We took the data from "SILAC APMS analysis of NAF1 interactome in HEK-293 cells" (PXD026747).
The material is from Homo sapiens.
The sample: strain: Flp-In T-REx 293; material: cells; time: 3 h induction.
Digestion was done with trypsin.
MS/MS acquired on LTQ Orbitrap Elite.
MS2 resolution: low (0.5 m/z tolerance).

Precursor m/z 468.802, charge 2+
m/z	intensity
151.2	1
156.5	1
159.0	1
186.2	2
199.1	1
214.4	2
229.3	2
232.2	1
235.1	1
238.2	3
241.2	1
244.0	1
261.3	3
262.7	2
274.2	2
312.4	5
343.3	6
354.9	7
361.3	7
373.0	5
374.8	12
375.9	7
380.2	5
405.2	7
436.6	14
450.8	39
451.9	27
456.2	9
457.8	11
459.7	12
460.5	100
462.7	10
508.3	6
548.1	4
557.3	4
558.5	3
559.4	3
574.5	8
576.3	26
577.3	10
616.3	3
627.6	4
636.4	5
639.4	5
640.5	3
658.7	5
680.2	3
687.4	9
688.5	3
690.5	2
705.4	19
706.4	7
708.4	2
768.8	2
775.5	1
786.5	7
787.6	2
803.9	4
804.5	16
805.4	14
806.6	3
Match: K[+4.0251]VEPVTQK[+4.0251] 0.99
PTMs: a SILAC label on K1 and a SILAC label on K8; Elemental formula: C41H65[2H]8N11O13; Explained intensity: 26%; Bond coverage: 4 of 7; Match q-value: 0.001; Species: Homo sapiens; Precursor neutral mass: 935.589 Da; Residues whose order the peaks leave open: P4-V5, T6-K8
Assigned peaks:
380.2 y3
576.3 y5
705.4 y6
804.5 y7
232.2 b2
361.3 b3
557.3 b5
559.4 y5-17
687.4 y6-18
343.3 b3-18
459.7 parent-18(2+)
577.3 y5 isotope
688.5 y6-18 isotope
706.4 y6 isotope